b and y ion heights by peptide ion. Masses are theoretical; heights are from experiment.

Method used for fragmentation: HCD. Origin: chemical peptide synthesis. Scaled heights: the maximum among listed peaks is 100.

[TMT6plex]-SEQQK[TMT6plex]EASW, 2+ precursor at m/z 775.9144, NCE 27
[317.202,7] = b1
[446.245,17] = b2
[530.314,17] = b5²⁺
[574.303,10] = b3
[594.835,62] = b6²⁺
[630.353,72] = b7²⁺
[673.869,100] = b8²⁺
[702.362,10] = b4
[849.467,14] = y5
[977.525,10] = y6
[1105.584,21] = y7
[1234.627,14] = y8

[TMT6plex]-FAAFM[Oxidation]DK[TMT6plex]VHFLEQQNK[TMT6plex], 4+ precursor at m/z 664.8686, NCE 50
[376.276,49] = y1
[377.239,42] = b1
[448.276,67] = b2
[490.319,38] = y2
[519.313,100] = b3
[618.377,16] = y3
[643.354,20] = b7²⁺
[666.381,48] = b4
[692.889,6] = b8²⁺
[746.436,8] = y4
[875.478,7] = y5
[928.444,6] = b6
[988.562,4] = y6
[1135.631,6] = y7

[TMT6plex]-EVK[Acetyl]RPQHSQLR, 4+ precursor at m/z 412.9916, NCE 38
[175.119,43] = y1
[288.203,27] = y2
[314.697,3] = b3²⁺
[320.680,7] = y5²⁺
[359.213,30] = b1
[382.891,4] = b7³⁺
[392.748,36] = b4²⁺
[411.902,4] = b8³⁺
[416.262,30] = y3
[433.236,8] = y7²⁺
[441.274,11] = b5²⁺
[458.281,14] = b2
[503.294,87] = y4
[505.303,100] = b6²⁺
[511.286,4] = y8²⁺
[573.833,17] = b7²⁺
[596.339,9] = y9²⁺
[628.387,9] = b3
[640.353,13] = y5
[645.873,7] = y10²⁺

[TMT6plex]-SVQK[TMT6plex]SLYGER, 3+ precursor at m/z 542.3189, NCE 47
[175.119,100] = y1
[181.095,2] = y3²⁺
[304.162,4] = y2
[317.202,41] = b1
[361.183,12] = y3
[416.271,31] = b2
[451.297,22] = b4²⁺
[494.813,33] = b5²⁺
[524.246,11] = y4
[541.314,2] = y7²⁺
[544.329,22] = b3
[551.355,9] = b6²⁺
[605.343,3] = y8²⁺
[632.887,3] = b7²⁺
[637.330,7] = y5
[661.398,2] = b8²⁺
[724.362,11] = y6
[725.919,4] = b9²⁺

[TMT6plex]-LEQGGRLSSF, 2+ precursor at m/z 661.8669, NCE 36
[166.086,92] = y1
[253.118,33] = y2
[343.254,60] = b1
[435.753,59] = b6²⁺
[472.297,54] = b2
[535.811,38] = b8²⁺
[579.327,78] = b9²⁺
[600.355,42] = b3
[657.377,21] = b4
[714.398,32] = b5
[723.378,23] = y7
[851.437,74] = y8
[980.480,100] = y9

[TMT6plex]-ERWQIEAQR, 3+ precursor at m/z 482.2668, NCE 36
[175.119,81] = y1
[258.161,31] = b2²⁺
[303.178,7] = y2
[308.674,2] = y5²⁺
[351.200,8] = b3²⁺
[359.213,12] = b1
[374.215,52] = y3
[415.230,26] = b4²⁺
[471.772,18] = b5²⁺
[503.257,79] = y4
[515.314,8] = b2
[536.293,100] = b6²⁺
[543.794,15] = y8²⁺
[571.811,47] = b7²⁺
[616.341,55] = y5
[635.841,39] = b8²⁺
[701.393,16] = b3
[744.400,19] = y6
[829.452,4] = b4
[930.479,21] = y7
[942.536,2] = b5
[1071.578,9] = b6
[1142.616,5] = b7

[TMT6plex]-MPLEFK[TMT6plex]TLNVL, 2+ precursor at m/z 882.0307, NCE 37
[231.170,10] = y2
[361.211,100] = b1
[458.263,4] = b2
[571.348,7] = b3
[602.862,9] = b6²⁺
[653.386,13] = b7²⁺
[700.390,11] = b4
[701.929,2] = y10²⁺
[709.928,12] = b8²⁺
[766.949,42] = b9²⁺
[816.483,13] = b10²⁺
[847.459,4] = b5
[916.603,5] = y6
[1063.671,6] = y7
[1192.714,3] = y8
[1204.716,1] = b6
[1305.798,1] = y9
[1402.851,14] = y10

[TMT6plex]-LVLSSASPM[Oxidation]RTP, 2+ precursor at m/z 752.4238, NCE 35
[116.071,9] = y1
[217.118,9] = y2
[343.254,100] = b1
[373.219,9] = y3
[442.323,75] = b2
[555.407,35] = b3
[617.308,4] = y5
[642.439,16] = b4
[644.368,12] = b10²⁺
[694.892,7] = b11²⁺
[729.471,12] = b5
[775.377,2] = y7
[800.508,16] = b6
[862.409,3] = y8
[887.540,34] = b7
[949.441,6] = y9
[1062.525,5] = y10
[1161.593,6] = y11

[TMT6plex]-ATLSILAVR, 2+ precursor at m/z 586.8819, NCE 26
[175.119,100] = y1
[301.207,37] = b1
[345.224,5] = y3
[402.255,12] = b2
[458.309,4] = y4
[515.339,15] = b3
[571.393,9] = y5
[602.371,10] = b4
[715.455,29] = b5
[828.539,29] = b6
[872.556,33] = y8
[899.576,58] = b7
[998.645,42] = b8

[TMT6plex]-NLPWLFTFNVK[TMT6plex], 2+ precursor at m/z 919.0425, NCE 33
[344.213,64] = b1
[376.276,31] = y1
[457.297,100] = b2
[475.344,12] = y2
[554.350,4] = b3
[589.387,14] = y3
[690.898,4] = y9²⁺
[736.456,11] = y4
[740.429,13] = b4
[747.440,3] = y10²⁺
[837.503,17] = y5
[853.513,16] = b5
[984.572,19] = y6
[1000.582,8] = b6
[1097.656,9] = y7
[1101.629,3] = b7
[1248.698,1] = b8
[1283.735,3] = y8
[1362.741,4] = b9
[1380.788,33] = y9
[1461.809,2] = b10
[1493.872,3] = y10